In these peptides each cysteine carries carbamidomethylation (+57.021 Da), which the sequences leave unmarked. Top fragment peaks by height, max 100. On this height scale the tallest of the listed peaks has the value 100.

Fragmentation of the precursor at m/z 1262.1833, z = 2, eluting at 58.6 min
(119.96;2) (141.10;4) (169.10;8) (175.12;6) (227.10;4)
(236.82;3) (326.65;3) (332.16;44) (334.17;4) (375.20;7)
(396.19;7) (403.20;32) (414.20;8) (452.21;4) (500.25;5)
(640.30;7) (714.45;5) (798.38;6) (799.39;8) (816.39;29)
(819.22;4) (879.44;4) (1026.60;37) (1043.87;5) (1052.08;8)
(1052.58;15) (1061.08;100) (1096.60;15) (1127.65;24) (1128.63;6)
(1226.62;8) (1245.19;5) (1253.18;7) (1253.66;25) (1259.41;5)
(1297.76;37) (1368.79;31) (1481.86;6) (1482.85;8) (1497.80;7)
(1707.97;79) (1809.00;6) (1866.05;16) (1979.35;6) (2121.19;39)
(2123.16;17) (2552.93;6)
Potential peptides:
1. PAYAPGTGTPEIAGLTPSQALEIIR: secure
PTMs: none | Elemental formula: C113H183N29O36 | Monoisotopic mass: 2522.3381 Da | Mass error: +5.5 ppm | Cleavages seen: 14 of 24 | Protein: Guanidino acid hydrolase, mitochondrial (AGMAT, Q9BSE5) | Residues: 282-306 | Organism: Homo sapiens | Residues whose order the peaks leave open: P1-A2, G6-T7, P10-E11, G14-L15, P17-Q19, A20-I24
Fragment matches:
mz,ion
1061.08,y21^2
1707.97,y16
332.16,b3
2121.19,y21
1026.60,y9
1297.76,y12
403.20,b4
1368.79,y13
816.39,b9
1253.66,precursor-17^2
1127.65,y10
1866.05,y18
1052.58,y21-17^2
1096.60,y22^2
169.10,b2
414.20,internal TPSQ
1482.85,y14 13C
1052.08,y21-18^2
1226.62,b13
375.20,a4
1253.18,precursor-18^2
640.30,b7-18
175.12,y1
798.38,b9-18
1481.86,y14
1809.00,y17
500.25,b5
714.45,y6
141.10,a2
227.10,internal PE

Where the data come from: Sample organism: Homo sapiens. The fragments were produced by HCD.